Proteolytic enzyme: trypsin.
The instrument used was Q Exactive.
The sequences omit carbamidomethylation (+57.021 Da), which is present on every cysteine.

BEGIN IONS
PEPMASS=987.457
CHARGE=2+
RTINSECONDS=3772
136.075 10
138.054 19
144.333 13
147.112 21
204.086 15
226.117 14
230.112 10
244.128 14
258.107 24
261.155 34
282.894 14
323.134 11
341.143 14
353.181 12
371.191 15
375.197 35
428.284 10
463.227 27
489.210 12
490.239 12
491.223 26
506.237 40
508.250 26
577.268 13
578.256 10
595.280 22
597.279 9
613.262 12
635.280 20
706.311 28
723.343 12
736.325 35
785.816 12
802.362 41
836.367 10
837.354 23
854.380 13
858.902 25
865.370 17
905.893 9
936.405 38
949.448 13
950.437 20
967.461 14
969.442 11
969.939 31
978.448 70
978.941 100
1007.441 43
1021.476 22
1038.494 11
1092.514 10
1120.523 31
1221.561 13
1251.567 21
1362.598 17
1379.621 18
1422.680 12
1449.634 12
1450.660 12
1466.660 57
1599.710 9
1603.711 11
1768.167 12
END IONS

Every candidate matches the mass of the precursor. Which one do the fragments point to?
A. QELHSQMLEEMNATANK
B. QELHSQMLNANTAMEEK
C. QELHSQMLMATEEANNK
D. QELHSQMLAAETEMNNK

Candidate D.

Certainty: confident, 99%
Annotated peaks: 147.11 = y1, 261.16 = y2, 375.20 = y3, 506.24 = y4, 635.28 = y5, 736.33 = y6, 865.37 = y7, 936.41 = y8, 1007.44 = y9, 1120.52 = y10, 1251.57 = y11, 1379.62 = y12, 1466.66 = y13, 1603.71 = y14, 802.36 = y14^2, 858.90 = y15^2, 258.11 = b2, 371.19 = b3, 508.25 = b4, 595.28 = b5, 723.34 = b6, 854.38 = b7, 967.46 = b8, 1038.49 = b9, 1599.71 = b14, 244.13 = y2-17, 489.21 = y4-17, 1362.60 = y12-17, 1449.63 = y13-17, 353.18 = b3-18, 490.24 = b4-18, 491.22 = b4-17, 577.27 = b5-18, 578.26 = b5-17, 706.31 = b6-17, 836.37 = b7-18, 837.35 = b7-17, 949.45 = b8-18, 950.44 = b8-17, 1021.48 = b9-17, 1092.51 = b10-17, 1221.56 = b11-17, 1450.66 = b13-18, 905.89 = b16-17^2, 230.11 = a2, 978.45 = precursor-18^2, 978.94 = precursor-17^2